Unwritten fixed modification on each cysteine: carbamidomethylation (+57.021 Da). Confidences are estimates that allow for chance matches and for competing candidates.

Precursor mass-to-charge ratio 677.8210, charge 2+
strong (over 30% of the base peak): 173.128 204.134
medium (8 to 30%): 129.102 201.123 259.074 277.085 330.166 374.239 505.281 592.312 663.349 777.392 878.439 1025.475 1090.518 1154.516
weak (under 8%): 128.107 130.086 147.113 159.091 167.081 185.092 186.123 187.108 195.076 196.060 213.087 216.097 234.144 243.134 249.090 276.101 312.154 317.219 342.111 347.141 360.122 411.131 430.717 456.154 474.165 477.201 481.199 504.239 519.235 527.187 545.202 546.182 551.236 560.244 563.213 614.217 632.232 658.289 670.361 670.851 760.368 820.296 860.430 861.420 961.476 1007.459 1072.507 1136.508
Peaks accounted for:
  147.11 y1 +K
  204.13 y2 +G
  317.22 y3 +I
  374.24 y4 +G
  505.28 y5 +M
  592.31 y6 +S
  663.35 y7 +A
  777.39 y8 +N
  878.44 y9 +T
  1025.48 y10 +M(ox)
  1154.52 y11 +E
  201.12 b2 +SI
  330.17 b3 +E
  477.20 b4 +M(ox)
  129.10 y1-H2O
  130.09 y1-NH3
  186.12 y2-H2O
  187.11 y2-NH3
  760.37 y8-NH3
  860.43 y9-H2O
  861.42 y9-NH3
  430.72 y9-H2O++
  961.48 y10-CH4SO
  1007.46 y10-H2O
  504.24 y10-H2O++
  1090.52 y11-CH4SO
  1136.51 y11-H2O
  312.15 b3-H2O
  560.24 b5-H2O
  173.13 a2
  216.10 int. TN
  243.13 int. IE
  249.09 int. M(ox)T
  259.07 int. EM(ox)-H2O
  276.10 int. SMG
  277.09 int. EM(ox)
  347.14 int. ASMG
What it could be: {"SIEM(ox)TNASMGIGK": "very strong"}
Mass error: +0.4 ppm; Intensity explained: 85%; Cleavages seen: 11 of 12; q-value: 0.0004; Precursor neutral mass: 1353.627 Da; Stretches of unproven order: S1-I2

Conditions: Recorded for this sample: organism: Metallosphaera javensis and Candidatus Micrarchaeota ARM-1; material: whole cells; treatment: co-culture with symbiont ARM-1. The digestion used trypsin. MS/MS on Orbitrap Exploris 480, fragmentation by HCD.